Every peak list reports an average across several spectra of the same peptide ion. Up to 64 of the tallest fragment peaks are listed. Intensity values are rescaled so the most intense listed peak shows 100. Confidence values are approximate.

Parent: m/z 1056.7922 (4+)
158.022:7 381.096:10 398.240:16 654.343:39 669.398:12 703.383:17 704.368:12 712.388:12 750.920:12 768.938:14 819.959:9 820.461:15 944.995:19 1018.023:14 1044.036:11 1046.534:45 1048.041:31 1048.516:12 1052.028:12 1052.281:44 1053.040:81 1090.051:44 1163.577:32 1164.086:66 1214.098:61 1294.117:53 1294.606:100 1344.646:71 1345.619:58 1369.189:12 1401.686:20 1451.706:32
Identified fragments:
  398.240 y4
  1018.023 y19++
  1046.534 y20++
  1090.051 y21++
  1163.577 y22++
  1214.098 y23++
  1294.117 y24++
  1344.646 y25++
  1451.706 y27++
  654.343 b7
  712.388 b14++
  768.938 b15++
  703.383 b14-H2O++
  1052.281 precursor-H2O++++
  1164.086 y22++ iso1
  1294.606 y24++ iso1
Proposed peptides:
- ESGPALVKPTQTLTLTC[+57.0215]TFSGFSLSTAGM[+15.9949]SVGWIRQPPGK (0.70)
- ESGPALVKPTQTLTLTC[+57.0215]TFSGFSLSTAGMSVGW[+15.9949]IRQPPGK (0.15)

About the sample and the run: Ions fragmented via HCD.